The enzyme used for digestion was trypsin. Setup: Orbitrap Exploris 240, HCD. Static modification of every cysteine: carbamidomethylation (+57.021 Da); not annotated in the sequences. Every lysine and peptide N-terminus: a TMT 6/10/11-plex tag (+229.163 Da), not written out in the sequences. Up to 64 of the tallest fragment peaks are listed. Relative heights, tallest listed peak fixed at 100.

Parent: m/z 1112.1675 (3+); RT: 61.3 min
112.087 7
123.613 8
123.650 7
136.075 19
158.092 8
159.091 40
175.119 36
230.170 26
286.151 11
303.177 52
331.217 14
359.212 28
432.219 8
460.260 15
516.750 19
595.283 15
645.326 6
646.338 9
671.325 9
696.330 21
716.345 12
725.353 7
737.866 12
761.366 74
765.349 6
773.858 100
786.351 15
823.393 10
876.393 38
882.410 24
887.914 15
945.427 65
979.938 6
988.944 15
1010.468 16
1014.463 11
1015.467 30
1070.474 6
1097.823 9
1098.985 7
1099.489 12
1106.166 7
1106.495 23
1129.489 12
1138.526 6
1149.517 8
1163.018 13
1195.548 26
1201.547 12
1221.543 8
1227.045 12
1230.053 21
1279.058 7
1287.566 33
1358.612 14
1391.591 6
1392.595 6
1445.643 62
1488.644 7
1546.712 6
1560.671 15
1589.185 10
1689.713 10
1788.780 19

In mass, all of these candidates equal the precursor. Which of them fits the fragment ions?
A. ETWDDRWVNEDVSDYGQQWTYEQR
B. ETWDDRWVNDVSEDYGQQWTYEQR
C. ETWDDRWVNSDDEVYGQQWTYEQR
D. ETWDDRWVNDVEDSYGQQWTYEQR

Candidate D: ETWDDRWVNDVEDSYGQQWTYEQR. Count of matched b and y ions: 27 for A, 30 for B, 25 for C and 34 for D.

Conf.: high
Annotation:
175.119  y1+
303.177  y2+
432.219  y3+
595.283  y4+
696.330  y5+
882.410  y6+
1010.468  y7+
1138.526  y8+
1195.548  y9+
1358.612  y10+
1445.643  y11+
1560.671  y12+
1689.713  y13+
1788.780  y14+
1230.053  y19++
1287.566  y20++
1488.644  y23++
359.212  b1+
460.260  b2+
646.338  b3+
761.366  b4+
876.393  b5+
516.750  b6++
716.345  b9++
1546.712  b10+
773.858  b10++
823.393  b11++
887.914  b12++
945.427  b13++
988.944  b14++
1070.474  b15++
1098.985  b16++
1163.018  b17++
1227.045  b18++
158.092  y1-NH3+
286.151  y2-NH3+
1221.543  y19-NH3++
1279.058  y20-NH3++
1015.467  b6-NH3+
1201.547  b7-NH3+
765.349  b10-NH3++
979.938  b14-H2O++
331.217  a1+
1106.166  precursor-H2O+++
1106.495  precursor-NH3+++
112.087  imm(R-NH3)
136.075  imm(Y)
159.091  imm(W)
230.170  whole tag
1099.489  b16++ iso1